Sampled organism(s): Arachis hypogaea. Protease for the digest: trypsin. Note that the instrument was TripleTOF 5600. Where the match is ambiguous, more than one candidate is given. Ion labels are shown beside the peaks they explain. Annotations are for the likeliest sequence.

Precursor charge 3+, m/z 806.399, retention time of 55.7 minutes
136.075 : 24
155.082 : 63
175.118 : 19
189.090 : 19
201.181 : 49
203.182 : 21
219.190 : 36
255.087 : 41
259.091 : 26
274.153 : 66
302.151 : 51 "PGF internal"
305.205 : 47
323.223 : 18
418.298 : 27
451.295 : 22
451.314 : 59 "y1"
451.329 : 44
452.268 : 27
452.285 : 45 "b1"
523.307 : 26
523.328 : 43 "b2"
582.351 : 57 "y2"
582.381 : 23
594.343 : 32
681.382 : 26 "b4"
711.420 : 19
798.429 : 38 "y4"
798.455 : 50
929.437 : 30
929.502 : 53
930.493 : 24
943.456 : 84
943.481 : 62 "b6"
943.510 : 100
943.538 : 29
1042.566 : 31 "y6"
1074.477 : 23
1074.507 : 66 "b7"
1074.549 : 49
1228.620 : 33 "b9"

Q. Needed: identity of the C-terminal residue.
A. The residue is lysine (K).

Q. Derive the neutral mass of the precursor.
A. 2416.175 Da. Working: subtract the proton mass 1.00728 from the m/z, then multiply by 3.

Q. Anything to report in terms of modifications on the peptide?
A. Yes, the following: an iTRAQ 8-plex tag on the N-terminus and an iTRAQ 8-plex tag on K16.

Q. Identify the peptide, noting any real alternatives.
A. [iTRAQ8plex]-FAASFDMPGFLMSEMK[iTRAQ8plex], 0.99

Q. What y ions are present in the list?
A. y1, y2, y4 and y6.

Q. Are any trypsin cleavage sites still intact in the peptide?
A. Missed cleavages: none.

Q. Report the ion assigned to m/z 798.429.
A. m/z 798.429, ion y4, the last 4 residues (SEMK), charge 1+.